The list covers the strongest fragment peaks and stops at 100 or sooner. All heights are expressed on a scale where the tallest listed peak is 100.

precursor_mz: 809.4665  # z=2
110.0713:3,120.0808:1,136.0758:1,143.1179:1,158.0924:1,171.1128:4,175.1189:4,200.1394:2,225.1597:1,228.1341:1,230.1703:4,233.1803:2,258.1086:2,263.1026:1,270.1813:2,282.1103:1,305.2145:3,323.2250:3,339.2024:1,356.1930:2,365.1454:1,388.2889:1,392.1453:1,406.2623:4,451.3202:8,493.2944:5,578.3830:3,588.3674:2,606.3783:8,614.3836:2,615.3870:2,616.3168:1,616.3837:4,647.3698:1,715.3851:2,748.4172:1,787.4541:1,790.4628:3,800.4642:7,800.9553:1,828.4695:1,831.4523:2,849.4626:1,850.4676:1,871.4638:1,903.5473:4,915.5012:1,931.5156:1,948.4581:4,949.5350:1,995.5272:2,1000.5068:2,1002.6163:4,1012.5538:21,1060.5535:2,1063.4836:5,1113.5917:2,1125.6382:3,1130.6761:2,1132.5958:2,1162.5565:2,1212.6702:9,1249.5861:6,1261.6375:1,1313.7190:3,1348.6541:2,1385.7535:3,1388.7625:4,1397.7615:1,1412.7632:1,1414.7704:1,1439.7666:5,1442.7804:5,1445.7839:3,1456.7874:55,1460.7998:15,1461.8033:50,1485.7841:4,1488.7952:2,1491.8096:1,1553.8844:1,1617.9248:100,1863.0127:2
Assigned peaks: y(1) 175.12 | y(5) 616.32 | y(6) 715.39 | y(7) 828.47 | y(8) 915.50 | y(9) 1012.55 | y(10) 1125.64 | y(11) 1212.67 | b(1) 406.26 | b(2) 493.29 | b(3) 606.38 | b(5) 790.46 | b(6) 903.55 | b(7) 1002.62 | b(8) 1130.68 | y(1)-NH3 158.09 | y(9)-NH3 995.53 | b(3)-H2O 588.37 | a(3) 578.38 | prec-H2O++ 800.46 | prec-NH3++ 800.96 | prec 1617.92 | intact tag 305.21
Best match: [+304.2071]-TSLPSLVQQQGR [99%]
Mods: a TMTpro tag on the N-terminus; Precursor error: +0.9 ppm; Backbone bonds with an ion: 9 of 11; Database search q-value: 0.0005; Protein: Neurochondrin (Ncdn, O35095); Protein's organism: Rattus norvegicus; Order not shown by the fragments: Q9-G11

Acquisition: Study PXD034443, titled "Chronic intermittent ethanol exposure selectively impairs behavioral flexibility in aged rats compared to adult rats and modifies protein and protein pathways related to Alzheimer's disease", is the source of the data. Biological source: Rattus norvegicus. Sample details: material: hippocampus; time: young adult (8 weeks old at start); tmt mix: ethanol gavage and water gavage rats; fraction: 9. Proteins were subjected to digestion with trypsin. Instrument: Q Exactive HF.